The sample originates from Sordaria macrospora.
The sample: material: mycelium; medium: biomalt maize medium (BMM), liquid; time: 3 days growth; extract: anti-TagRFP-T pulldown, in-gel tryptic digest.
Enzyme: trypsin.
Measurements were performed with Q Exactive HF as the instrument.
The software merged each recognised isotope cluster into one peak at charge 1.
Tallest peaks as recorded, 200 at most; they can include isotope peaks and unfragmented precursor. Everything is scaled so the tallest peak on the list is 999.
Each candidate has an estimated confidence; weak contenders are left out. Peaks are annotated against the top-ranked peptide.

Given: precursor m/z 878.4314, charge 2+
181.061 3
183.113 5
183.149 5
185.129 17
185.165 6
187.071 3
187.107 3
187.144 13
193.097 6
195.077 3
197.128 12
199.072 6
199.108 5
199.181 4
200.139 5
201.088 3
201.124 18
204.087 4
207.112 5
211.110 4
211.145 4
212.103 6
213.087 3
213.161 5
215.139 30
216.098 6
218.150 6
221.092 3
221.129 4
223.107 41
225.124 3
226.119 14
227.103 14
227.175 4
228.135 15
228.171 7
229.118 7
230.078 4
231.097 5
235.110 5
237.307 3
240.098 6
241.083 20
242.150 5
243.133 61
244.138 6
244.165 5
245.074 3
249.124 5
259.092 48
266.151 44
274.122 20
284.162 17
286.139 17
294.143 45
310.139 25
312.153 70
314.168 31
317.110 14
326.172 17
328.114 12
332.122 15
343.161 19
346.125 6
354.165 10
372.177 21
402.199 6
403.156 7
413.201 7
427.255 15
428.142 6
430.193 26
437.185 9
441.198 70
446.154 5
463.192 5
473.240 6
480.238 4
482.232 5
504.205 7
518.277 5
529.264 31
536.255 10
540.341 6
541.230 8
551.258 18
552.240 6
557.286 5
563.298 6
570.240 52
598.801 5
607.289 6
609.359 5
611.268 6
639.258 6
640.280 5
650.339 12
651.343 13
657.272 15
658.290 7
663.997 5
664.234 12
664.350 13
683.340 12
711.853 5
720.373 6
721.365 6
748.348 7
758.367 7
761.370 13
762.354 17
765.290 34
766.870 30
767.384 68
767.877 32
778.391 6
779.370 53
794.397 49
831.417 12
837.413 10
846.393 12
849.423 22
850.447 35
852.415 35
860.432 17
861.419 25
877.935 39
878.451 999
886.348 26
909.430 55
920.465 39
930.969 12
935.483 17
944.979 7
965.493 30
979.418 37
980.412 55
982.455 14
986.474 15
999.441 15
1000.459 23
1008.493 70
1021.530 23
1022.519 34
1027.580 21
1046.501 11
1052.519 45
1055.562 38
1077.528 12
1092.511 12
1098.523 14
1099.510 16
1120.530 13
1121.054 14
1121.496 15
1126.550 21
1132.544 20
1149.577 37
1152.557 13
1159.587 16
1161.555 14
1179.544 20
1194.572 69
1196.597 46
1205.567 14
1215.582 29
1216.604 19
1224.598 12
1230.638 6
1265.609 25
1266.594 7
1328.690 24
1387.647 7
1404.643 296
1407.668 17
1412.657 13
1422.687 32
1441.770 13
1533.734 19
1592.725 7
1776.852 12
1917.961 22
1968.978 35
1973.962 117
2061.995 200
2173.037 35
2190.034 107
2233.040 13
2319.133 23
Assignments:
  1008.493 y_8
  1194.572 y_9
  243.133 b_2
  909.430 y_7
  794.397 y_6
  215.139 a_2
  1265.609 y_10
  326.172 b_3-18
  1120.530 b_10
  244.138 b_2 13C
  473.240 b_4-18
  225.124 b_2-18
Best match: EITFAWVDGTFWQR (90%)
Elemental formula: C84H114N20O22
Calculated monoisotopic mass: 1754.8417 Da
Precursor mass error: +3.8 ppm
Explained intensity: 8%
Bonds covered: 7 of 13
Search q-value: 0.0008
From protein: Thioredoxin domain-containing protein (SMACR_01003, A0A8S8ZHF7)
Position in protein: 630-643
Protein's organism: Sordaria macrospora
Observed mass: 1754.848 Da
Order not fixed by the main ion series: E1-I2, T3-F4, G9-T10, F11-R14